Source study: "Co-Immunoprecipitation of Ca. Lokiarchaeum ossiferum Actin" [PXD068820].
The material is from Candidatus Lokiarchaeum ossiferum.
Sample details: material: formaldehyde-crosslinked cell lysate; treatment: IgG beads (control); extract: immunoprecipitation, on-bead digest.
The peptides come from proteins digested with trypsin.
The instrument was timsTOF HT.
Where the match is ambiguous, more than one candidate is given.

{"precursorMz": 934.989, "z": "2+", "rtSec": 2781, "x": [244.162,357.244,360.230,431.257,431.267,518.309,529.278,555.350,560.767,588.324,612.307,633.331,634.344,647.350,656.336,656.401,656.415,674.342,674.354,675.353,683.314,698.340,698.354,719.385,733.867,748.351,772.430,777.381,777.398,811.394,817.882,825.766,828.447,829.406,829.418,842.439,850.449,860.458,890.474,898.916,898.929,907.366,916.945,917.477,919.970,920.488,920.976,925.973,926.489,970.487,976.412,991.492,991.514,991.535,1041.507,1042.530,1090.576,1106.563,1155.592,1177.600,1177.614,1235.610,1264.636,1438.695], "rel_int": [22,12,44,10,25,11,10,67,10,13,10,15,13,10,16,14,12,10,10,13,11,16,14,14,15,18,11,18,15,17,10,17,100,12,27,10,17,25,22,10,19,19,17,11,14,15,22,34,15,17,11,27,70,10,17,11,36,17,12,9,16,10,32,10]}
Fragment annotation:
244.162	y2
357.244	y3
555.350	y5
656.401	y6
828.447	y8
991.514	y9
1090.576	y10
1177.614	y11
1264.636	y12
1438.695	y14
360.230	b3
431.267	b4
1041.507	b10
674.354	b7-H2O
860.458	b9-H2O
925.973	precursor-H2O++
926.489	precursor-NH3++
Ranked matches:
- IVFASSSSVYGDTPTLPK (99%)
PTMs: none
Formula: C85H133N19O28
Theoretical neutral mass: 1867.9567 Da
Bond coverage: 11 of 17
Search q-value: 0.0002
Protein match: GDP-mannose 4,6-dehydratase (NEF87_004317, A0ABY6HWY8)